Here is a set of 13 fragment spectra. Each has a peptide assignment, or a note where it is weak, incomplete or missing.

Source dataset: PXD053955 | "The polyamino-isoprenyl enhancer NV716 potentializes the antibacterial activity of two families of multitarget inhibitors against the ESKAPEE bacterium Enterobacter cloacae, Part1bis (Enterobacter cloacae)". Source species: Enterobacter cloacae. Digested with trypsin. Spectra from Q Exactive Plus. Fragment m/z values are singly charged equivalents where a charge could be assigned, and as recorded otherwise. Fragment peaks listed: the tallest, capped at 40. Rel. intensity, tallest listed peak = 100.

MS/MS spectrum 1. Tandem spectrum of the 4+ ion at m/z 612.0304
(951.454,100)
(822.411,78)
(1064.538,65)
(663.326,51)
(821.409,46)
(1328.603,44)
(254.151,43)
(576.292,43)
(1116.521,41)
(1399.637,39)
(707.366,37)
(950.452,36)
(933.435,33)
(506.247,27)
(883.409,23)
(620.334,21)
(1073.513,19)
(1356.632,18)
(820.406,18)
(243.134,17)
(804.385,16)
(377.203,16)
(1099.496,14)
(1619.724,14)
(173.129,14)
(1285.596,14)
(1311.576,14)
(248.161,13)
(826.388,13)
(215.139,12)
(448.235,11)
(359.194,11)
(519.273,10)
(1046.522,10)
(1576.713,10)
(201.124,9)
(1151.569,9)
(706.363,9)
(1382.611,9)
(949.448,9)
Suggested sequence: K[+43.0058]LEHHAQNDPDAYGYSGALC[+57.0215]R
Estimated probability: 30%
Close rivals: another sequence or form (70%)
Peak identities: 448.24: y3 | 519.27: y4 | 576.29: y5 | 663.33: y6 | 826.39: y7 | 883.41: y8 | 1099.50: b9-NH3 | 1116.52: b9 | 1311.58: b11-NH3 | 1328.60: b11 | 1382.61: b12-NH3 | 1399.64: b12 | 1619.72: b14

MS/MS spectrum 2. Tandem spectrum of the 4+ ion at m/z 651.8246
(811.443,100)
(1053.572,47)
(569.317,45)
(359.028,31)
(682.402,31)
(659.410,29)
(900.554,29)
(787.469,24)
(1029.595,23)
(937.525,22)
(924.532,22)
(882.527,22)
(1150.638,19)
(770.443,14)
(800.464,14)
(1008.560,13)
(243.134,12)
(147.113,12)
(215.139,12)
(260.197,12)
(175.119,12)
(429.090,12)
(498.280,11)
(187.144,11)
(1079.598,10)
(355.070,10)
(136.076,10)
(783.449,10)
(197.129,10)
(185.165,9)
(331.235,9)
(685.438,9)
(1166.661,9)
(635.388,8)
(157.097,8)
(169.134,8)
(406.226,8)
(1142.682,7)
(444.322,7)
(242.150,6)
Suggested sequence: GVTPVYFDSTN[+0.9840]DGVAAAHDAVNLLR selected as M+1
Estimated probability: 90%
Peak identities: 136.08: imm(Y) | 157.10: b2 | 175.12: y1 | 685.44: y6 | 800.46: y7 | 937.53: y8 | 1008.56: y9 | 1079.60: y10 | 1150.64: y11

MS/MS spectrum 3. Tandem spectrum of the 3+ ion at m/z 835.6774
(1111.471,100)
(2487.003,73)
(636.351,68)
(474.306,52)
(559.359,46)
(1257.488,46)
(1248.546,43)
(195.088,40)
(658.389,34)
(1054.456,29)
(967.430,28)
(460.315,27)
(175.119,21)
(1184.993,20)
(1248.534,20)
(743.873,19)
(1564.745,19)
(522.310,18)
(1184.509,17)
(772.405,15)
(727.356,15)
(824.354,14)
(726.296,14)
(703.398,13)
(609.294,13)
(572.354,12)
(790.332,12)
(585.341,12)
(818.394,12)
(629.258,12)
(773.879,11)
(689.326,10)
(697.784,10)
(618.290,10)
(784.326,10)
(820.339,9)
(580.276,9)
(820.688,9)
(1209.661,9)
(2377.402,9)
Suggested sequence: HGS[+27.9949]GSGHSSSYGQHGSGSGWSSSSGR
Estimated probability: 10%
Close rivals: HGSGSGHS[+27.9949]SSYGQHGSGSGWSSSSGR (5%); HGSGSGHSS[+27.9949]SYGQHGSGSGWSSSSGR (5%); HGSGSGHSSS[+27.9949]YGQHGSGSGWSSSSGR (5%); another sequence or form (75%)
The site of the modification is ambiguous.
Peak identities for the leading candidate: 175.12: y1 | 195.09: b2 | 580.28: y6 | 629.26: b13(2+) | 697.78: b14(2+) | 726.30: b15(2+) | 790.33: y16-NH3(2+) | 967.43: y10 | 1054.46: y11 | 1111.47: y12 | 1248.53: y13 | 1257.49: b13

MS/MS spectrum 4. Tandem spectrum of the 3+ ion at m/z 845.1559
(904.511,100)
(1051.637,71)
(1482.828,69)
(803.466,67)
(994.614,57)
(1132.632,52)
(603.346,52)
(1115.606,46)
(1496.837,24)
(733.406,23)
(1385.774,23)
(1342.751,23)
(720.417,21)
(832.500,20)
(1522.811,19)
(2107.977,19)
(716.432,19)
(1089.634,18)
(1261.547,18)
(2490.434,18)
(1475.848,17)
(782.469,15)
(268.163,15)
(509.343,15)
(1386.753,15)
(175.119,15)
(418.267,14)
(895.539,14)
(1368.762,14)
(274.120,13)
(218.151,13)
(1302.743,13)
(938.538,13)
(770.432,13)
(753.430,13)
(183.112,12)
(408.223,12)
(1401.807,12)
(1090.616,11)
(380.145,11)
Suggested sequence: IKGPILC[+57.0215]LVGPPGVGK[+43.0058]TSLGQSIAK
Estimated probability: 45%
Close rivals: LKGPILC[+57.0215]LVGPPGVGK[+43.0058]TSLGQSIAK (45%)
Mass alone cannot separate the I and L versions.
Peak identities for the leading candidate: 218.15: y2 | 274.12: internal LC[+57.0215] | 408.22: internal PPGVG | 418.27: y4 | 509.34: b5 | 603.35: y6 | 716.43: y7 | 733.41: y15-NH3(2+) | 770.43: y16(2+) | 782.47: b7 | 803.47: y8 | 895.54: b8 | 904.51: y9 | 994.61: b9 | 1051.64: b10 | 1115.61: y11-NH3 | 1132.63: y11 | 1302.74: b13 | 1368.76: y14-NH3 | 1385.77: y14 | 1482.83: y15 | 1522.81: y16-NH3

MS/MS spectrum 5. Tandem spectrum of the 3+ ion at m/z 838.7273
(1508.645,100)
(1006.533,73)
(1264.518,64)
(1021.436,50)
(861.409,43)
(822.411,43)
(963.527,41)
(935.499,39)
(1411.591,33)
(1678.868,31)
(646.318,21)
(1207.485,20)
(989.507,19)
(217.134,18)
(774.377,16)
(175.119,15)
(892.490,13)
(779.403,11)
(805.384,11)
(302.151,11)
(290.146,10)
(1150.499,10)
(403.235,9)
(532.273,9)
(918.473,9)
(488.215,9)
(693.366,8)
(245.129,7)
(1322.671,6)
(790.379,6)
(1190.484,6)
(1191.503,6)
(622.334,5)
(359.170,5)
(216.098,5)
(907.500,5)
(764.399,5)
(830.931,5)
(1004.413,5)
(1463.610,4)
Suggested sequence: K[+43.0058]AELHAEIAPFGGEC[+57.0215]SQNEIDR
Estimated probability: 55%
Close rivals: [+43.0058]-KAELHAEIAPFGGEC[+57.0215]SQNEIDR (35%)
The site of the modification is ambiguous.
Peak identities for the leading candidate: 175.12: y1 | 216.10: internal SQ | 217.13: internal PF-CO | 245.13: internal PF | 290.15: y2 | 302.15: internal PFG | 359.17: internal PFGG | 403.24: y3 | 488.22: internal PFGGE | 532.27: y4 | 622.33: b5 | 646.32: y5 | 693.37: b6 | 774.38: y6 | 805.38: b7-NH3 | 822.41: b7 | 861.41: y7 | 907.50: a8 | 918.47: b8-NH3 | 935.50: b8 | 989.51: b9-NH3 | 1004.41: y8-NH3 | 1006.53: b9 | 1021.44: y8 | 1190.48: y10-NH3 | 1264.52: y11 | 1411.59: y12 | 1508.65: y13

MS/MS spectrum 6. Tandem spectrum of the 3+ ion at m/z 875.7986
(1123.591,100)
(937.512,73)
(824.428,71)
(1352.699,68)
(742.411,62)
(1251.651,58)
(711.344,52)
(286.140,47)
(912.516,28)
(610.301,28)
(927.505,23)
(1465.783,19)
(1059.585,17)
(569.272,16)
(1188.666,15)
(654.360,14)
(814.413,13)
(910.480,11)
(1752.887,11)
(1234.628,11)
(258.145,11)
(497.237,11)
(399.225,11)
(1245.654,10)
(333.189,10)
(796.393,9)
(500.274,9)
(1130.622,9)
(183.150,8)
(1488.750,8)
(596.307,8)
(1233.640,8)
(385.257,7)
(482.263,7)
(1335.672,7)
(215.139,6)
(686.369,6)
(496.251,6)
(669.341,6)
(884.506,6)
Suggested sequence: MLGK[+43.0058]NVLQPIGWDAFGLPAEGAAVK
Estimated probability: 35%
Close rivals: another sequence or form (65%)
Peak identities: 497.24: internal PAEGAA | 569.27: internal PIGWD | 669.34: b6-NH3 | 686.37: b6 | 742.41: y8 | 910.48: b8-NH3 | 912.52: y10 | 927.51: b8 | 1059.59: y11 | 1130.62: y12 | 1245.65: y13 | 1488.75: y15 | 1752.89: b16-H2O

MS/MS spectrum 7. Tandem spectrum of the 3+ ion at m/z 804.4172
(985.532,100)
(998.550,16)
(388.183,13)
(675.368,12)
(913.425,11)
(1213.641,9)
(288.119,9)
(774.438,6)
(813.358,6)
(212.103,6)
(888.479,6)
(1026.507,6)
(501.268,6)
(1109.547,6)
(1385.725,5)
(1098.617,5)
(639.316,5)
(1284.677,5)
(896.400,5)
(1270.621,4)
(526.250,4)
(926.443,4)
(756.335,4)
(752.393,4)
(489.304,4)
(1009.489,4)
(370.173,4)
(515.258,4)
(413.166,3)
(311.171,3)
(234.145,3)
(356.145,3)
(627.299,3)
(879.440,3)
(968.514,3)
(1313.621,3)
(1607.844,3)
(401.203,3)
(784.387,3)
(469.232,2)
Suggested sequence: DTK[+43.0058]LGPEEITADIPNVGEAALSK
Estimated probability: 60%
Close rivals: [+43.0058]-DTKLGPEEITADIPNVGEAALSK (25%); another sequence or form (15%)
The site of the modification is ambiguous.
Peak identities for the leading candidate: 212.10: internal PN | 234.15: y2 | 288.12: internal TAD | 311.17: internal PNV | 356.15: internal PEE | 370.17: b3-H2O | 388.18: b3 | 401.20: internal ITAD | 413.17: internal GPEE | 469.23: internal PEEI | 489.30: y5 | 501.27: b4 | 675.37: y7 | 774.44: y8 | 784.39: b7 | 888.48: y9 | 896.40: b8-NH3 | 913.43: b8 | 968.51: y10-NH3 | 985.53: y10 | 1009.49: b9-NH3 | 1026.51: b9 | 1098.62: y11 | 1109.55: b10-H2O | 1213.64: y12 | 1284.68: y13 | 1313.62: b12 | 1385.73: y14

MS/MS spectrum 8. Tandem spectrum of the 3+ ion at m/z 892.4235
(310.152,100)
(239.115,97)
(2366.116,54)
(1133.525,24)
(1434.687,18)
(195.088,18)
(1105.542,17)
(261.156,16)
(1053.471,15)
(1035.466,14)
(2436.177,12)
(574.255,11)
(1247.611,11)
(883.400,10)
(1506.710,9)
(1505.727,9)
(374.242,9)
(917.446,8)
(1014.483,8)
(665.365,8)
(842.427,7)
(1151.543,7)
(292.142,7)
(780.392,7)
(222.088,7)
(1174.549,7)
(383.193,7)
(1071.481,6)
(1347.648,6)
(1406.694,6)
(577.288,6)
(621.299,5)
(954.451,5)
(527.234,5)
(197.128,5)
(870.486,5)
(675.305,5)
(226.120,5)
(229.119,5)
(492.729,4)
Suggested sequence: THAPVDFDTSVASTITS[+27.9949]HDAGYINK
Estimated probability: 45%
Close rivals: THAPVDFDTSVASTIT[+27.9949]SHDAGYINK (35%); THAPVDFDTSVAST[+27.9949]ITSHDAGYINK (10%); another sequence or form (10%)
The site of the modification is ambiguous.
Peak identities for the leading candidate: 197.13: internal PV | 239.12: b2 | 261.16: y2 | 292.14: b3-H2O | 310.15: b3 | 374.24: y3 | 383.19: internal APVD | 492.73: b9(2+) | 527.23: b10-H2O(2+) | 574.26: internal PVDFD | 621.30: b6 | 665.37: y6 | 780.39: y7 | 883.40: b8 | 917.45: y8 | 954.45: y18(2+) | 1053.47: b10-H2O | 1071.48: b10 | 1133.53: y10 | 1174.55: y22-H2O(2+) | 1347.65: y12 | 1434.69: y13 | 1505.73: y14 | 2366.12: y22

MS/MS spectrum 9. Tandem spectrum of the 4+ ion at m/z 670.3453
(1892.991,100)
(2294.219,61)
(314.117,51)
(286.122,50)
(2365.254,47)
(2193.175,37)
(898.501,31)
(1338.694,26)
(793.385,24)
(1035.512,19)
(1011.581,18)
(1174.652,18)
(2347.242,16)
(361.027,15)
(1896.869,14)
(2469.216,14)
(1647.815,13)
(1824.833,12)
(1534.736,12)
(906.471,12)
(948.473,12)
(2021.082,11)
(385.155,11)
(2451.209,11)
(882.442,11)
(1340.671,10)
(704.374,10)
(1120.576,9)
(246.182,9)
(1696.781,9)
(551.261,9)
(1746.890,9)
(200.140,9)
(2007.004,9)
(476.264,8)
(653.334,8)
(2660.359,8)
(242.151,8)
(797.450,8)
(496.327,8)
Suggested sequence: C[+39.9949]GIATTAKPENALGHYITDSVHIVK
Estimated probability: 40%
Close rivals: another sequence or form (60%)
Peak identities: 200.14: internal AK | 242.15: internal GIA | 246.18: y2 | 286.12: a3 | 314.12: b3 | 385.16: b4 | 496.33: y4 | 797.45: y7 | 898.50: y8 | 1011.58: y9 | 1174.65: y10 | 1892.99: y17 | 2021.08: y18 | 2193.18: y20 | 2294.22: y21 | 2347.24: y22-H2O | 2365.25: y22

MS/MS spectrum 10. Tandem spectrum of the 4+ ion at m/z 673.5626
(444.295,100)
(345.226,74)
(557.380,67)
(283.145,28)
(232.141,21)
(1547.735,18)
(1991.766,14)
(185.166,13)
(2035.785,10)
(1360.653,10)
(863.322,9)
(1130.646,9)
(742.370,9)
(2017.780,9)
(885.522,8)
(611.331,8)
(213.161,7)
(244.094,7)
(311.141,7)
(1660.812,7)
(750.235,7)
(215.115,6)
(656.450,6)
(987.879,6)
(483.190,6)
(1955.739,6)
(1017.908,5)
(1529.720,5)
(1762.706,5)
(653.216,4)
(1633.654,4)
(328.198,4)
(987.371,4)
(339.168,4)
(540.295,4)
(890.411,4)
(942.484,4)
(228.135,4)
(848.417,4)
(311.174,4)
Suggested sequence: YFGDENINYDHATLEGGDVLVIGR with an aluminium ion in place of three protons (+23.958 Da); the site is not settled
Estimated probability: 40%
Close rivals: another sequence or form (60%)
Peak identities: 185.17: internal VL-CO | 213.16: internal VL | 215.12: y2-NH3 | 228.14: internal NI | 232.14: y2 | 244.09: internal EGG | 283.15: a2 | 311.14: b2 | 328.20: y3-NH3 | 345.23: y3 | 444.30: y4 | 483.19: b4 | 557.38: y5 | 656.45: y6 | 750.24: b6 | 863.32: b7 | 885.52: y9 | 2017.78: b18-H2O | 2035.79: b18

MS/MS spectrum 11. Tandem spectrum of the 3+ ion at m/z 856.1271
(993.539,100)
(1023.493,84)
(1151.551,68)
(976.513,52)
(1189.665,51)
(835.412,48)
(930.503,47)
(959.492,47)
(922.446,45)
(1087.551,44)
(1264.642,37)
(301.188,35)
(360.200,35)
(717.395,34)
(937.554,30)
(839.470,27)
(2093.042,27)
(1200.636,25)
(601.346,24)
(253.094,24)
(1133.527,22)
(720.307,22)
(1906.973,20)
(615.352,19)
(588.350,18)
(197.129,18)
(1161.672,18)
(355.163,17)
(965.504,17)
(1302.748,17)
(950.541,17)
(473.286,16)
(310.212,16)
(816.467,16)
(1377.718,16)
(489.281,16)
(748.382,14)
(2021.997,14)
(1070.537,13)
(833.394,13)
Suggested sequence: LPEQPLSGK[+43.0058]PVLIQTSSM[+15.9949]GAIGGAR
Estimated probability: 40%
Close rivals: another sequence or form (60%)
Peak identities: 197.13: internal PV | 310.21: internal PVL | 355.16: internal PEQ | 360.20: y4 | 473.29: y5 | 601.35: y7 | 748.38: y8 | 835.41: y9 | 922.45: y10 | 959.49: y11-CH4SO | 976.51: b9-NH3 | 993.54: b9 | 1023.49: y11 | 1087.55: y12-CH4SO | 1151.55: y12 | 1161.67: a11 | 1189.67: b11 | 1200.64: y13-CH4SO | 1264.64: y13 | 1302.75: b12 | 1377.72: y14

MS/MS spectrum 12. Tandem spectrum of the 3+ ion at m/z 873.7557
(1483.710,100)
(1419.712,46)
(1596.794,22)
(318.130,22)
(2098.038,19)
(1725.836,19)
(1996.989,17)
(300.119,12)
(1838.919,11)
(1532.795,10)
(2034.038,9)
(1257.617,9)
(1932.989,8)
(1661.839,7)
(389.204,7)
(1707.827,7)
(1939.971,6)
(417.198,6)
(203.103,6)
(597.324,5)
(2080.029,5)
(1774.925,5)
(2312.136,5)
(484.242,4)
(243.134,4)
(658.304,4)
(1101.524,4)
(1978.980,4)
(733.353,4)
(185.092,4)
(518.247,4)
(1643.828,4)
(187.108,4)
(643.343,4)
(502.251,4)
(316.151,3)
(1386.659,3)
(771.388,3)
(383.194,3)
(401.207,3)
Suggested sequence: TTDVTGTIELPEGVEM[+57.0215]VM[+15.9949]PGDNIK
Estimated probability: 35%
Close rivals: another sequence or form (65%)
Peak identities: 185.09: b2-H2O | 203.10: b2 | 300.12: b3-H2O | 318.13: b3 | 389.20: a4 | 417.20: b4 | 518.25: b5 | 643.34: y6 | 658.30: b7-H2O | 771.39: b8-H2O | 1257.62: b12

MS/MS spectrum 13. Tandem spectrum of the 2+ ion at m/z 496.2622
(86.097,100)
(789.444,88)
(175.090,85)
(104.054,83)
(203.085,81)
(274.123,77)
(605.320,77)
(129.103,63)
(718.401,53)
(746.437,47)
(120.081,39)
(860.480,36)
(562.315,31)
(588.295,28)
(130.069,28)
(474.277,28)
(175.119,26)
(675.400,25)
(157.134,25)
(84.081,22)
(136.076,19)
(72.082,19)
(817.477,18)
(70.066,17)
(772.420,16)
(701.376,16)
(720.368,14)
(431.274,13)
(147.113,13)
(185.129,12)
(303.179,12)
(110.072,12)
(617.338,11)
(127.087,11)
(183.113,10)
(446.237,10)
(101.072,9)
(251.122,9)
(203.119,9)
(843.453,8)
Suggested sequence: MAALMK[+43.0058]QR
Estimated probability: 90%
Peak identities: 86.10: imm(L/I) | 101.07: imm(Q) | 104.05: imm(M) | 157.13: internal AL-CO | 175.09: a2 | 175.12: y1 | 185.13: internal AL | 203.09: b2 | 274.12: b3 | 303.18: y2 | 474.28: y3 | 588.30: y4-NH3 | 605.32: y4 | 701.38: y5-NH3 | 718.40: y5 | 772.42: y6-NH3 | 789.44: y6 | 843.45: y7-NH3 | 860.48: y7